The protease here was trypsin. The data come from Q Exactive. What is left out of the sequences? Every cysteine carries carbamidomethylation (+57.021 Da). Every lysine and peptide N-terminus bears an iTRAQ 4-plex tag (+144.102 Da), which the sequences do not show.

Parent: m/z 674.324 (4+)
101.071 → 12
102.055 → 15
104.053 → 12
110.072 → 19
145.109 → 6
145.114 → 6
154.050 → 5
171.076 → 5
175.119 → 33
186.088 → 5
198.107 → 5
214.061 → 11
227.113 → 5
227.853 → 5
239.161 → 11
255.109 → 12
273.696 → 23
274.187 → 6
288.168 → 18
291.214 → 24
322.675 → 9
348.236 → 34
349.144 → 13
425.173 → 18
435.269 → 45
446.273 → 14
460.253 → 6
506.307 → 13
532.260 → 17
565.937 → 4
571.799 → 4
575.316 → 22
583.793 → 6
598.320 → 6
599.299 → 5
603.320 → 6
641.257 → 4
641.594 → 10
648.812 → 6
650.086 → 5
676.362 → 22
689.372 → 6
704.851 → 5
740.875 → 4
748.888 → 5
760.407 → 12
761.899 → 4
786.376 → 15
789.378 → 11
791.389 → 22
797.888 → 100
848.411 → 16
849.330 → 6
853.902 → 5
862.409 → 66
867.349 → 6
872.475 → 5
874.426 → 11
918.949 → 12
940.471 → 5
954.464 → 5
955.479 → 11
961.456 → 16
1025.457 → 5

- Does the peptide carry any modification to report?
  Yes. Present: phosphorylation on S17.

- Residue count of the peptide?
  It contains 21 residues.

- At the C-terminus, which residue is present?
  K = lysine.

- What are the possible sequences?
  RHAEQERDELADEIANS[Phospho]ASGK (0.95)

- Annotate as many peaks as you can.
  291.214: y1, 348.236: y2, 435.269: y3, 506.307: y4, 583.793: b8(2+), 704.851: b10(2+), 797.888: b12(2+), 532.260: b12(3+), 862.409: b13(2+), 918.949: b14(2+), 954.464: b15(2+), 274.187: y1-NH3, 288.168: y5-H3PO4(2+), 689.372: y6-H3PO4, 760.407: y7-H3PO4, 789.378: b12-NH3(2+), 853.902: b13-NH3(2+), 186.088: internal AN, 101.071: immonium Q, 102.055: immonium E, 110.072: immonium H, 145.109: whole tag

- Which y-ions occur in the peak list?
  y1, y2, y3 and y4.

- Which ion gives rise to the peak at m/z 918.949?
  m/z 918.949 = b14(2+); the first 14 residues (RHAEQERDELADEI), charge 2+.

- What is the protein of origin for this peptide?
  Myosin-10 (Myh10, Q61879), residues 1704 to 1724.

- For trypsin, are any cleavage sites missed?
  Cleavage did not occur after R1 and R7; the total is 2.